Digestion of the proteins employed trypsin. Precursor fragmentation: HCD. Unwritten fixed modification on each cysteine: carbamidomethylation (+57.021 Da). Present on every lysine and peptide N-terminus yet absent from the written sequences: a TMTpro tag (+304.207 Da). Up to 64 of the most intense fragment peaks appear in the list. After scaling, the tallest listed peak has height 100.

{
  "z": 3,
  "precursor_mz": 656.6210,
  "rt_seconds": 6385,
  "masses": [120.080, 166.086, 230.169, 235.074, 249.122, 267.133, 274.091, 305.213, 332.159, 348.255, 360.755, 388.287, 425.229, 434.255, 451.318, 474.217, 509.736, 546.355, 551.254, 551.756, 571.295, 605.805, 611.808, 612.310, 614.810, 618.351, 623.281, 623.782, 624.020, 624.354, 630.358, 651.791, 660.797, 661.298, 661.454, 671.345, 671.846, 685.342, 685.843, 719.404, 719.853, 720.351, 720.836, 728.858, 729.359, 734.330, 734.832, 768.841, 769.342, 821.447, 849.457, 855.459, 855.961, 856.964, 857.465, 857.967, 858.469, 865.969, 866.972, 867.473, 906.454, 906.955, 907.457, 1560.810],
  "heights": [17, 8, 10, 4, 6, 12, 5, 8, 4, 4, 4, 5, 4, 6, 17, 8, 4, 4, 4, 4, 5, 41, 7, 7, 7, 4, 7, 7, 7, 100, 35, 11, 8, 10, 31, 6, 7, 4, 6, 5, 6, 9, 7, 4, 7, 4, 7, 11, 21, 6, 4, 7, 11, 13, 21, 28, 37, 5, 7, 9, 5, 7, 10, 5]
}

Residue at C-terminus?
It is phenylalanine (F).

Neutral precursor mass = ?
The expression (m/z − 1.00728) × 3 evaluates to 1966.841 Da.

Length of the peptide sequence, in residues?
15 residues in total.

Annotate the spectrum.
166.086 [y1 +F], 267.133 [y2 +T], 474.217 [b5++], 509.736 [b6++ +A], 660.797 [b10++], 734.330 [b11++ +F], 249.122 [y2-H2O], 849.457 [b5-H3PO4], 425.229 [b5-H3PO4++], 551.254 [b7-H2O++], 623.281 [b9-H2O++], 611.808 [b10-H3PO4++], 651.791 [b10-H2O++], 728.858 [b12-H3PO4++], 768.841 [b12-H2O++], 120.080 [imm(F)], 305.213 [tag ion], 551.756 [b7-H2O++ M+1], 612.310 [b10-H3PO4++ M+1], 623.782 [b9-H2O++ M+1], 661.298 [b10++ M+1], 729.359 [b12-H3PO4++ M+1], 734.832 [b11++ M+1], 769.342 [b12-H2O++ M+1]

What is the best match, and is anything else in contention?
RGS[Phospho]FDATGSGFSM[Oxidation]TF
Probability correct: 90%
Next best: RGSFDATGS[Phospho]GFSM[Oxidation]TF, 5%
Localization is not certain.

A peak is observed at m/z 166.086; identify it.
mz=166.086; ion=y1; description=the last residue (F), charge 1+